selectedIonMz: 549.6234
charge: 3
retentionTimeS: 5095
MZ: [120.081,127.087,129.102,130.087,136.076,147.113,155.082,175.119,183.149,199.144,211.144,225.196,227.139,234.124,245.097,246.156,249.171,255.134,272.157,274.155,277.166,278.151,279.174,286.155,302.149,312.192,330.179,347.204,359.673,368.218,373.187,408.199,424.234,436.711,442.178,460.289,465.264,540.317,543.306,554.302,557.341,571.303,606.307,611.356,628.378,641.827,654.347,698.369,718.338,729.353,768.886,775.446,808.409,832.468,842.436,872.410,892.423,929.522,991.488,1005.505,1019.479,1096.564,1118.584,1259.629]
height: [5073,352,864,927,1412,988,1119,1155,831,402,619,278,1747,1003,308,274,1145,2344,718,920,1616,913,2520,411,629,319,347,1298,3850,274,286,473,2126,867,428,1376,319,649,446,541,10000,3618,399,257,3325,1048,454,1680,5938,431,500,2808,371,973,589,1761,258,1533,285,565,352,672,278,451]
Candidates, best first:
1. (+26)-LHFFM(ox)PGFAPLTAR [90%]
Mods: an acetaldehyde adduct on the N-terminus and oxidation on M5
Theoretical neutral mass: 1645.8439 Da
Precursor error: +2.7 ppm
Backbone bonds with an ion: 12 of 13
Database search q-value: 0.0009
Interpreted peaks:
immonium F	120.081
internal-PG-28	127.087
internal-PG	155.082
y1	175.119
internal-PL-28	183.149
internal-PL	211.144
internal-M(ox)P	245.097
y2	246.156
a2	249.171
b2	277.166
y5(2+)	279.174
b4(2+)	286.155
internal-PGF	302.149
internal-PLT	312.192
y3-17	330.179
y3	347.204
b5(2+)	359.673
internal-PGFA	373.187
b6(2+)	408.199
b3	424.234
b7(2+)	436.711
internal-FFM(ox)	442.178
y4	460.289
y9(2+)	465.264
y5-17	540.317
a4	543.306
y5	557.341
b4	571.303
y6-17	611.356
y6	628.378
b11-18(2+)	641.827
b5	718.338
y7	775.446
b7-64	808.409
y8	832.468
b7	872.410
y9	929.522
a8	991.488
b8	1019.479

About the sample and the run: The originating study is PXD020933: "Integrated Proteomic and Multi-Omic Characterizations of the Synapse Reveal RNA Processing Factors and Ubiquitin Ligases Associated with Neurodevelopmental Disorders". Species in the dataset: Homo sapiens and Mus musculus. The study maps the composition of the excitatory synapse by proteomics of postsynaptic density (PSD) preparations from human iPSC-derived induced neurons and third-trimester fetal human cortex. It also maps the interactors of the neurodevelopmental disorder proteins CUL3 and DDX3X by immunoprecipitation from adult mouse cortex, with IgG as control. Conditions of this sample: strain: hiPSC-derived induced neurons; material: induced neurons; time: 3 weeks; extract: postsynaptic density fraction. Digestion: trypsin. Spectra were acquired by HCD fragmentation; the instrument was Q Exactive.